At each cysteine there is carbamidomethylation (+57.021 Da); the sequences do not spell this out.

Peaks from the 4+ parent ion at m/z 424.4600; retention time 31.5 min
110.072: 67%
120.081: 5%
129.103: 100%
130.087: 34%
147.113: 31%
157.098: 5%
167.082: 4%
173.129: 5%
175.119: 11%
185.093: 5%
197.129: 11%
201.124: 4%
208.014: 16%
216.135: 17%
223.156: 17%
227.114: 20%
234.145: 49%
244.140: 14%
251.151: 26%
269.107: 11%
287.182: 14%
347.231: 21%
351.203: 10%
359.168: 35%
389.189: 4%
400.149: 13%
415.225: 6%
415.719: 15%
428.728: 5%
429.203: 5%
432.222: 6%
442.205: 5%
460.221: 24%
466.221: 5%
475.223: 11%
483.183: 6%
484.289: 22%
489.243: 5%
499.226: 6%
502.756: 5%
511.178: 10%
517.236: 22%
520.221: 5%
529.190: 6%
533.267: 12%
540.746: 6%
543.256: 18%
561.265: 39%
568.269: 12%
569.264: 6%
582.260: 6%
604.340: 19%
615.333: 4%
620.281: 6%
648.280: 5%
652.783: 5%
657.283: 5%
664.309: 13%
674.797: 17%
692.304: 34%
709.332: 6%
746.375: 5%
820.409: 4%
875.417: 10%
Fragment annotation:
- 110.072: imm. H
- 129.103: y1-18
- 130.087: y1-17
- 147.113: y1
- 173.129: internal IS-28
- 201.124: internal IS
- 216.135: y2-18
- 223.156: internal HI-28
- 227.114: b2-17
- 234.145: y2
- 244.140: b2
- 251.151: internal HI
- 269.107: internal MH
- 347.231: y3
- 359.168: b3
- 389.189: internal MKE
- 400.149: internal MMH
- 429.203: y7-18^2
- 432.222: a4
- 442.205: b4-18
- 460.221: b4
- 466.221: b8-18^2
- 475.223: b8^2
- 484.289: y4
- 529.190: internal EMMH
- 533.267: a5
- 540.746: b9^2
- 543.256: b5-18
- 561.265: b5
- 615.333: y5
- 664.309: a6
- 674.797: b11^2
- 692.304: b6
- 746.375: y6
- 820.409: b7
- 875.417: y7
Proposed sequence: SRDTTMKEMMHISK [fairly confident]
Molecular formula: C68H119N21O23S3 | Theoretical neutral mass: 1693.7950 Da | Share of listed intensity explained: 75% | Species: Homo sapiens

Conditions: The specimen is from Homo sapiens. enzyme=trypsin. Fragment ions were generated by HCD.